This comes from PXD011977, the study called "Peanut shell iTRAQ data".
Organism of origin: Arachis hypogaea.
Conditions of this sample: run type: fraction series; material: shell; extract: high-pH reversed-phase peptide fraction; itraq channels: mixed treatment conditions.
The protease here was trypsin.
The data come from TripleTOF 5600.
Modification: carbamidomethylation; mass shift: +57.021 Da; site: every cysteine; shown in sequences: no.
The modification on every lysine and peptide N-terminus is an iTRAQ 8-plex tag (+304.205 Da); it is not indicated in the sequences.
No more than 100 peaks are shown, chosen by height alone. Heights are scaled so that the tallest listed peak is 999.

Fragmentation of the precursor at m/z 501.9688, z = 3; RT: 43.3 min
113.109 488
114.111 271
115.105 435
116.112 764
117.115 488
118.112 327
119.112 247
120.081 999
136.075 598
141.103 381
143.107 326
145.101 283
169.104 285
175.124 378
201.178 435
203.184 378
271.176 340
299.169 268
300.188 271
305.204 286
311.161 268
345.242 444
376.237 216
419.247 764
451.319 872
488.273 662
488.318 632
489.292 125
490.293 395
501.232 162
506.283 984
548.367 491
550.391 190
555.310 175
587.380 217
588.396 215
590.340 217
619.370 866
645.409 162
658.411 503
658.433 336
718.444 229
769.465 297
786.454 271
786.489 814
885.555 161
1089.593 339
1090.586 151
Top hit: NSLVQAVSLLR (0.99)
PTMs: only the fixed ones; Formula: C59[13C]7H118N19[15N]O19; Calculated mass: 1502.9087 Da; Error: -16.0 ppm; Bond coverage: 6 of 10; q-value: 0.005; Protein match: Protein TIC110 (Ahy_A07g032664, A0A445C7A4); Measured neutral mass: 1502.885 Da; Order taken from the database: N1-S2, S8-R11
Assignments: 113.109 (reporter) | 114.111 (reporter) | 115.105 (reporter) | 116.112 (reporter) | 117.115 (reporter) | 118.112 (reporter) | 119.112 (reporter) | 271.176 (y2-NH3) | 299.169 (VQA internal) | 488.273 (b2-H2O) | 488.318 (y4) | 506.283 (b2) | 587.380 (y5) | 619.370 (b3) | 658.433 (y6) | 718.444 (b4) | 769.465 (y7-NH3) | 786.489 (y7) | 885.555 (y8)